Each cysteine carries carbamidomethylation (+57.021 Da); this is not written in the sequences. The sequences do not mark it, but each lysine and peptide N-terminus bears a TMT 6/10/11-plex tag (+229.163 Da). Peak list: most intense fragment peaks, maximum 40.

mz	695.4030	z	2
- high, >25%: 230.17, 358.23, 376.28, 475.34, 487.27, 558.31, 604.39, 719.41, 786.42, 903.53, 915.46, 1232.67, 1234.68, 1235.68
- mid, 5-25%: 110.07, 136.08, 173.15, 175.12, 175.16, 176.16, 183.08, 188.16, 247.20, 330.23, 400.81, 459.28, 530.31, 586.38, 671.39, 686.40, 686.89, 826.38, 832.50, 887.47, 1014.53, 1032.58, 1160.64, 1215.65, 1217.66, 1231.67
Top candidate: QEAIDEVK (high, 99%)
Mods: only the fixed ones
Elemental formula: C55[13C]8H106N12[15N]2O20
Calculated monoisotopic mass: 1388.7917 Da
Precursor error: -0.2 ppm
Explained intensity: 72%
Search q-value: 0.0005
Residues whose order the peaks leave open: none
Peaks accounted for: 376.28 [y1] | 475.34 [y2] | 604.39 [y3] | 719.41 [y4] | 832.50 [y5] | 903.53 [y6] | 1032.58 [y7] | 358.23 [b1] | 487.27 [b2] | 558.31 [b3] | 671.39 [b4] | 786.42 [b5] | 915.46 [b6] | 1014.53 [b7] | 586.38 [y3-H2O] | 330.23 [a1] | 459.28 [a2] | 530.31 [a3] | 887.47 [a6] | 686.40 [precursor-H2O++] | 686.89 [precursor-NH3++] | 230.17 [tag ion]

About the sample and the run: Organism: Rattus norvegicus. Digest: trypsin. The mass spectrometer used was Q Exactive, with HCD as the fragmentation method.